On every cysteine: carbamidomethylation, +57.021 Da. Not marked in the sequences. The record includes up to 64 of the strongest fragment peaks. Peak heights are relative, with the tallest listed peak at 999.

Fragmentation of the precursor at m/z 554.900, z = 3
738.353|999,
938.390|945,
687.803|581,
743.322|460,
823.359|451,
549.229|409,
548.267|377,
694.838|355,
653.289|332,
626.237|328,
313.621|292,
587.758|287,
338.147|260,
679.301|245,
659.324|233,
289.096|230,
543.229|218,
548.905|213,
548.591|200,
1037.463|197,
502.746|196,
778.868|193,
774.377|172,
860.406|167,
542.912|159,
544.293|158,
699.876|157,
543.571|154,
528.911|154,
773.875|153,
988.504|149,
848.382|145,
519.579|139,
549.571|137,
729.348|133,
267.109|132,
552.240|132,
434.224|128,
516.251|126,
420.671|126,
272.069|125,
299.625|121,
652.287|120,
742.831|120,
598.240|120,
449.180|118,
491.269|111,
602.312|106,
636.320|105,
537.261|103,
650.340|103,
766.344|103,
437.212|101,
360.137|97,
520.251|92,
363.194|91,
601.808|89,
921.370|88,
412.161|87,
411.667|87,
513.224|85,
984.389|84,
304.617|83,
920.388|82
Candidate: CQAEHVDGSMNASEK, 99%
Chemical formula: C64H103N21O27S2
Theoretical neutral mass: 1661.6774 Da
Explained intensity: 55%
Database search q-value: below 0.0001
Organism: Myxococcus xanthus
Neutral mass: 1661.678 Da
Matched peaks: internal EH = 267.109, b2-NH3 = 272.069, b2 = 289.096, b5-H2O++ = 304.617, b5++ = 313.621, internal AEH = 338.147, b3 = 360.137, y3 = 363.194, b7-H2O++ = 411.667, b7-NH3++ = 412.161, b7++ = 420.671, y4 = 434.224, internal AEHV = 437.212, b8++ = 449.180, y5 = 548.267, parent-H2O+++ = 548.905, parent-NH3+++ = 549.229, y11++ = 587.758, a5 = 598.240, b5 = 626.237, y12++ = 652.287, y6 = 679.301, y13++ = 687.803, y14-H2O++ = 742.831, y14-NH3++ = 743.322, y7 = 766.344, y8 = 823.359, y9-H2O = 920.388, y9-NH3 = 921.370, y9 = 938.390, b9 = 984.389, y10 = 1037.463

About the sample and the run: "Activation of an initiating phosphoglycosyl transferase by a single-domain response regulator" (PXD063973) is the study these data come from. Sample origin: Myxococcus xanthus DK 1622. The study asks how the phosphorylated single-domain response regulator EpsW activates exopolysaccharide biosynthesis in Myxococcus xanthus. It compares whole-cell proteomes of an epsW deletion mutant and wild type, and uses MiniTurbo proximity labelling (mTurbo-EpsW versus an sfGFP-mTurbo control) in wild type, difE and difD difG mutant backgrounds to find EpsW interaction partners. Sample conditions: strain: DK1622 background; material: cells. Enzyme used for proteolysis: trypsin. Fragmentation was carried out by HCD, with Orbitrap Exploris 480 as the instrument.